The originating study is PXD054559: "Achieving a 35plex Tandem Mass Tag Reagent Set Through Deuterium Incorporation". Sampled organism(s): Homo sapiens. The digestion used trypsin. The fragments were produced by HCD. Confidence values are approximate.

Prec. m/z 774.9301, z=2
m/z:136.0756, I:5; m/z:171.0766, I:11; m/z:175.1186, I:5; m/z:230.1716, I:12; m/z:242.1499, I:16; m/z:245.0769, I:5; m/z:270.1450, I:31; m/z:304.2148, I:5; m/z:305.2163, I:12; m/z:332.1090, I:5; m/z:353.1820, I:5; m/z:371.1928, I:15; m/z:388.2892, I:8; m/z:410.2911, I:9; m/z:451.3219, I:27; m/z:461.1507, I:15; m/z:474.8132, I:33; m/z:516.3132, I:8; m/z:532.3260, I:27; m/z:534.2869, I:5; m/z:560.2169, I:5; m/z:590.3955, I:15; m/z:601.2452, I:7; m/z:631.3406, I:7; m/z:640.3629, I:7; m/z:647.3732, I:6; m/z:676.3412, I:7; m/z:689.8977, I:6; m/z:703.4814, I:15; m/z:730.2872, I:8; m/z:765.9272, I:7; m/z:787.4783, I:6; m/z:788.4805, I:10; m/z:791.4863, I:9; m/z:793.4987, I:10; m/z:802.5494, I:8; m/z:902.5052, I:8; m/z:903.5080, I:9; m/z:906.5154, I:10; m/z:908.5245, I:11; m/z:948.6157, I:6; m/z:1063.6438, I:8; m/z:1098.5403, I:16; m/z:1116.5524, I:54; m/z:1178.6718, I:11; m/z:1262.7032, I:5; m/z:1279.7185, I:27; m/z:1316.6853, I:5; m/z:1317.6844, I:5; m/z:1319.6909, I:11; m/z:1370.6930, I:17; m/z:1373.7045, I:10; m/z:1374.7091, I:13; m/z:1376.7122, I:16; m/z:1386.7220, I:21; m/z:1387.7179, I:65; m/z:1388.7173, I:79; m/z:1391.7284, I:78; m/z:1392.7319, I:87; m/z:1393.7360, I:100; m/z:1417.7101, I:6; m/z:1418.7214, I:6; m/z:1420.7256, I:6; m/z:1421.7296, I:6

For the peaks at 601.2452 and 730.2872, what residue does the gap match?
Taking the difference yields 129.0420, in agreement with glutamate (E), residue mass 129.0426.

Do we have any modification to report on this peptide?
Yes, acetylation on the N-terminus and a TMTpro tag on K11.

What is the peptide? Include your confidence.
1) [+42.0106]-GAVTDDEVIRK[+304.2071] - confident

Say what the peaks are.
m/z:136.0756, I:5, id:?; m/z:171.0766, I:11, id:b2+; m/z:175.1186, I:5, id:?; m/z:230.1716, I:12, id:?; m/z:242.1499, I:16, id:a3+; m/z:245.0769, I:5, id:?; m/z:270.1450, I:31, id:b3+; m/z:304.2148, I:5, id:?; m/z:305.2163, I:12, id:tag ion; m/z:332.1090, I:5, id:int. TDD; m/z:353.1820, I:5, id:b4-H2O+; m/z:371.1928, I:15, id:b4+; m/z:388.2892, I:8, id:?; m/z:410.2911, I:9, id:?; m/z:451.3219, I:27, id:y1+; m/z:461.1507, I:15, id:int. TDDE; m/z:474.8132, I:33, id:y5++; m/z:516.3132, I:8, id:?; m/z:532.3260, I:27, id:y6++; m/z:534.2869, I:5, id:?; m/z:560.2169, I:5, id:?; m/z:590.3955, I:15, id:y2-NH3+; m/z:601.2452, I:7, id:b6+; m/z:631.3406, I:7, id:?; m/z:640.3629, I:7, id:y8++; m/z:647.3732, I:6, id:?; m/z:676.3412, I:7, id:?; m/z:689.8977, I:6, id:y9++; m/z:703.4814, I:15, id:y3-NH3+; m/z:730.2872, I:8, id:b7+; m/z:765.9272, I:7, id:prec-H2O++; m/z:787.4783, I:6, id:?; m/z:788.4805, I:10, id:?; m/z:791.4863, I:9, id:?; m/z:793.4987, I:10, id:?; m/z:802.5494, I:8, id:y4-NH3+; m/z:902.5052, I:8, id:?; m/z:903.5080, I:9, id:?; m/z:906.5154, I:10, id:?; m/z:908.5245, I:11, id:?; m/z:948.6157, I:6, id:y5+; m/z:1063.6438, I:8, id:y6+; m/z:1098.5403, I:16, id:b10+; m/z:1116.5524, I:54, id:?; m/z:1178.6718, I:11, id:y7+; m/z:1262.7032, I:5, id:y8-NH3+; m/z:1279.7185, I:27, id:y8+; m/z:1316.6853, I:5, id:?; m/z:1317.6844, I:5, id:?; m/z:1319.6909, I:11, id:?; m/z:1370.6930, I:17, id:?; m/z:1373.7045, I:10, id:?; m/z:1374.7091, I:13, id:?; m/z:1376.7122, I:16, id:?; m/z:1386.7220, I:21, id:?; m/z:1387.7179, I:65, id:?; m/z:1388.7173, I:79, id:?; m/z:1391.7284, I:78, id:?; m/z:1392.7319, I:87, id:?; m/z:1393.7360, I:100, id:?; m/z:1417.7101, I:6, id:?; m/z:1418.7214, I:6, id:?; m/z:1420.7256, I:6, id:?; m/z:1421.7296, I:6, id:?

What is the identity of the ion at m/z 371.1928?
It is b4+ at m/z 371.1928: the first 4 residues (GAVT), charge 1+.

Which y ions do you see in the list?
y1, y5, y6, y7, y8 and y9.